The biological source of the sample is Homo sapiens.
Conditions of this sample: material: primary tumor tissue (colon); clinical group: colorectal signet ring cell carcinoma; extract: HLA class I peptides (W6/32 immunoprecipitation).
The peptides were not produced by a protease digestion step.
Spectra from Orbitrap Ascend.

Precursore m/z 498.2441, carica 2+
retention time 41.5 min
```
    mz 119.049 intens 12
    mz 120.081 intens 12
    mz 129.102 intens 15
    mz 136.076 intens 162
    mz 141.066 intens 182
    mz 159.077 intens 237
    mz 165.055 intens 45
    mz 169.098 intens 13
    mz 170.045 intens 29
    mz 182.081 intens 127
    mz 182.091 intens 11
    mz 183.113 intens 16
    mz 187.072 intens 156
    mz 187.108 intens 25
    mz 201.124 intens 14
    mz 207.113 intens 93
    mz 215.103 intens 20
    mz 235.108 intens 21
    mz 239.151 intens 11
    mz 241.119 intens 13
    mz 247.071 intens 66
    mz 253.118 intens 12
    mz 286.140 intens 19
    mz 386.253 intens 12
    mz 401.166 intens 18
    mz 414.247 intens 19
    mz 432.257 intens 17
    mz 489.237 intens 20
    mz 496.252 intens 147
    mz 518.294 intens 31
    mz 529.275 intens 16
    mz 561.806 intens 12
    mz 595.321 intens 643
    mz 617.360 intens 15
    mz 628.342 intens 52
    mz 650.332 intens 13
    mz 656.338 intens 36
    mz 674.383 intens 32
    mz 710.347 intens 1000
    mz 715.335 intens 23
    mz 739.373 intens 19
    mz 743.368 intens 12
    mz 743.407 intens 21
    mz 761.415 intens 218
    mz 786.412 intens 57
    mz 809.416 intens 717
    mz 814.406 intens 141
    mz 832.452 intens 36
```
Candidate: GEVDVRSAY
Conf.: 0.99
Modifications: none
Formula: C42H66N12O16
Theoretical neutral mass: 994.4720 Da
Cleavages seen: 7 of 8
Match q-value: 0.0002
Protein: Protein farnesyltransferase subunit beta (FNTB, P49356)
Location: 197-205
Precursor neutral mass: 994.474 Da
Explained peaks:
```
    mz 119.049 intens 12 "none"
    mz 120.081 intens 12 "none"
    mz 129.102 intens 15 "none"
    mz 136.076 intens 162 "Imm-Y"
    mz 141.066 intens 182 "none"
    mz 159.077 intens 237 "a2"
    mz 165.055 intens 45 "none"
    mz 169.098 intens 13 "none"
    mz 170.045 intens 29 "none"
    mz 182.081 intens 127 "y1"
    mz 182.091 intens 11 "none"
    mz 183.113 intens 16 "none"
    mz 187.072 intens 156 "b2"
    mz 187.108 intens 25 "internal-VD-CO"
    mz 201.124 intens 14 "none"
    mz 207.113 intens 93 "none"
    mz 215.103 intens 20 "internal-VD"
    mz 235.108 intens 21 "y2-H2O"
    mz 239.151 intens 11 "none"
    mz 241.119 intens 13 "none"
    mz 247.071 intens 66 "none"
    mz 253.118 intens 12 "y2"
    mz 286.140 intens 19 "b3"
    mz 386.253 intens 12 "none"
    mz 401.166 intens 18 "b4"
    mz 414.247 intens 19 "internal-VRSA"
    mz 432.257 intens 17 "none"
    mz 489.237 intens 20 "precursor-H2O^2"
    mz 496.252 intens 147 "y4"
    mz 518.294 intens 31 "none"
    mz 529.275 intens 16 "none"
    mz 561.806 intens 12 "none"
    mz 595.321 intens 643 "y5"
    mz 617.360 intens 15 "none"
    mz 628.342 intens 52 "a6"
    mz 650.332 intens 13 "none"
    mz 656.338 intens 36 "b6"
    mz 674.383 intens 32 "none"
    mz 710.347 intens 1000 "y6"
    mz 715.335 intens 23 "none"
    mz 739.373 intens 19 "none"
    mz 743.368 intens 12 "b7"
    mz 743.407 intens 21 "none"
    mz 761.415 intens 218 "none"
    mz 786.412 intens 57 "a8"
    mz 809.416 intens 717 "y7"
    mz 814.406 intens 141 "b8"
    mz 832.452 intens 36 "none"
```